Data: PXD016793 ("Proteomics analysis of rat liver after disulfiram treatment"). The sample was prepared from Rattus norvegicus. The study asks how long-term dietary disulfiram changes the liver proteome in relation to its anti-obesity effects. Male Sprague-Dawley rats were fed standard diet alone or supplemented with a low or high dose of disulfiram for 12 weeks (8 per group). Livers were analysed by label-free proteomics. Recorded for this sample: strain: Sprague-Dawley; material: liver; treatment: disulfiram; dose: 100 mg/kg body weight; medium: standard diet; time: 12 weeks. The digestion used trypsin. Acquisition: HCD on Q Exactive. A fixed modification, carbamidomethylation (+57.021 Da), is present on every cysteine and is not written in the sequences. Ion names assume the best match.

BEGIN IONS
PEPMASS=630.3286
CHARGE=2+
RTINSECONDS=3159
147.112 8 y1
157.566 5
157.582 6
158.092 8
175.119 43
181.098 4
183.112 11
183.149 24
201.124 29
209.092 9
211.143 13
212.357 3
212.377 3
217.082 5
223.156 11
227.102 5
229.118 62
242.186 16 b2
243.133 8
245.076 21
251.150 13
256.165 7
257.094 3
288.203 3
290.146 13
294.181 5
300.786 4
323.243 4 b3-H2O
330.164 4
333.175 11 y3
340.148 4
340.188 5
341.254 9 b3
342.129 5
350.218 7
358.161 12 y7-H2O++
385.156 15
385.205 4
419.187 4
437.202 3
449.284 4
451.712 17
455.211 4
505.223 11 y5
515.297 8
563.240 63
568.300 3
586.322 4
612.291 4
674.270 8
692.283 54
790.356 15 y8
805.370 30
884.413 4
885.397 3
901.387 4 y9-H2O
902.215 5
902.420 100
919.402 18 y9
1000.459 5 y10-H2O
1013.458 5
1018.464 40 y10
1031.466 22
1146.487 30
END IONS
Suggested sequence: LKVEGLDGDGEK, firm
PTMs: none; Chemical formula: C53H90N14O21; Monoisotopic mass: 1258.6405 Da; Precursor mass error: +1.7 ppm; Explained intensity: 17%; Bond coverage: 6 of 11; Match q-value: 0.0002; Taxon: Rattus norvegicus; Neutral mass: 1258.643 Da; Residues whose order the peaks leave open: L1-K2, G5-D7, G8-D9, G10-E11
Likely co-fragmented peptide: IDEPLEGSEDR (2+), giving 175.119 [y1]; 229.118 [b2]; 290.146 [y2]; 419.187 [y3]; 455.211 [b4]; 563.240 [y5]; 568.300 [b5]; 692.283 [y6]; 805.370 [y7]; 902.420 [y8]; 1031.466 [y9]; 1146.487 [y10]